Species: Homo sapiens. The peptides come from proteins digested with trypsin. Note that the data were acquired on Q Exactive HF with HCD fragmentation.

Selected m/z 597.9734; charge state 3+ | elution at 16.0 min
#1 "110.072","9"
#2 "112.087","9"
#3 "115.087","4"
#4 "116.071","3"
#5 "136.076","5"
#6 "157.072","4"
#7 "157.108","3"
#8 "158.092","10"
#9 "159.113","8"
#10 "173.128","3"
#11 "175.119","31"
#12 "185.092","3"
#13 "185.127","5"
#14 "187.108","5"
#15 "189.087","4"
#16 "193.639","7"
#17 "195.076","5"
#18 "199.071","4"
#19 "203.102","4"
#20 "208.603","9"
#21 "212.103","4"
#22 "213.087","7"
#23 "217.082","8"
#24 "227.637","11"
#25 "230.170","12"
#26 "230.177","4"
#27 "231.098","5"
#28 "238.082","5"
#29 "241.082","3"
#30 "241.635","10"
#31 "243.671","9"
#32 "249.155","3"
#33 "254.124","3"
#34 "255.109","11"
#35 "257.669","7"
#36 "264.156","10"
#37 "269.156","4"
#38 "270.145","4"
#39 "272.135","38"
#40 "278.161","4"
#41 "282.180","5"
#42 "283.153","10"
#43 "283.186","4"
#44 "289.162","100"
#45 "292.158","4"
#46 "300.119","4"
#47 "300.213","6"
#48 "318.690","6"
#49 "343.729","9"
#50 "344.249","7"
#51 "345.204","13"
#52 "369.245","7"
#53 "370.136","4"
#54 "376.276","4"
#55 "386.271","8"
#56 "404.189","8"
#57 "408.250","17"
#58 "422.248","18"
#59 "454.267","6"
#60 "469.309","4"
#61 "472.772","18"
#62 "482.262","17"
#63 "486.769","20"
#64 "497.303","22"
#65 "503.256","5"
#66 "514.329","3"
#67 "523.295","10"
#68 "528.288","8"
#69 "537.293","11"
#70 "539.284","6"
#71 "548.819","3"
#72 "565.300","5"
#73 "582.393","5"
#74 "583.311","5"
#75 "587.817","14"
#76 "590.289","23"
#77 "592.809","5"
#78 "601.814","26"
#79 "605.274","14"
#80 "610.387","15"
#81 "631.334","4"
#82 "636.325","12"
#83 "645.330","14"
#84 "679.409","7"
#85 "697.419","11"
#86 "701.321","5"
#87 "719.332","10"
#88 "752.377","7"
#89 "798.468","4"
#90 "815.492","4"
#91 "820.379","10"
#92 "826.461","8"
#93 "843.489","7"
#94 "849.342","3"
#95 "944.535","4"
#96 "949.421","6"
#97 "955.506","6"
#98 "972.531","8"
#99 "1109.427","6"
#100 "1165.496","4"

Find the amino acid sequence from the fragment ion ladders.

Charge 3+ and m/z 597.9734 put the neutral mass of the precursor at 1790.898 Da.

y series | from C-terminus | start H2O + H+ (19.018):
y1 175.119: +156.101 = R
y2 289.162: +114.043 = N
y3 404.189: +115.027 = D
y4 503.256: +99.067 = V
y5 590.289: +87.033 = S
y6 719.332: +129.043 = E
y7 820.379: +101.047 = T
y8 949.421: +129.042 = E
y10 1165.496: +216.075 = tentatively D + T, or E + S, order unknown
What remains between the final y ion and the whole peptide (MH+)? 626.41 = residues left unassigned

b ladder, starting at 1.007 for a proton, read from the N-terminus:
b1 386.271: +385.264 = R with the terminal +229.16
b2 514.329: +128.058 = Q
b? 843.489: +329.160 = residues left unassigned
b? 972.531: +129.042 = E

Across the two ladders, b 514.329 to the complement of y 1165.496: 113.09 = L/I

These singly charged ions give only part of the sequence: (tmt)-RQL[216.075]ETESVDNR. I and L are not distinguished.

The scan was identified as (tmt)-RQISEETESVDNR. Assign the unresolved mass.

SE accounts for the 216.075 gap (calc. 216.075).
Peptide mass: 1790.896 Da (calculated).

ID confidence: 99%
Peak identities: 112.087 (imm(R-NH3)), 157.108 (y1-H2O), 158.092 (y1-NH3), 159.113 (internal SV-CO), 175.119 (y1), 187.108 (internal SV), 189.087 (internal SE-CO), 193.639 (b1^2), 199.071 (internal SE-H2O), 203.102 (internal ET-CO), 213.087 (internal ET-H2O), 217.082 (internal SE), 230.170 (intact tag), 231.098 (internal ET), 249.155 (b2-NH3^2), 257.669 (b2^2), 272.135 (y2-NH3), 289.162 (y2), 386.271 (b1), 404.189 (y3), 422.248 (b5^2), 486.769 (b6^2), 497.303 (b2-NH3), 503.256 (y4), 514.329 (b2), 528.288 (b7-H2O^2), 537.293 (b7^2), 590.289 (y5), 592.809 (b8-H2O^2), 601.814 (b8^2), 610.387 (b3-NH3), 636.325 (b9-H2O^2), 645.330 (b9^2), 697.419 (b4-NH3), 701.321 (y6-H2O), 719.332 (y6), 752.377 (b11^2), 815.492 (a5), 820.379 (y7), 826.461 (b5-NH3), 843.489 (b5), 944.535 (a6), 949.421 (y8), 955.506 (b6-NH3), 972.531 (b6), 1165.496 (y10)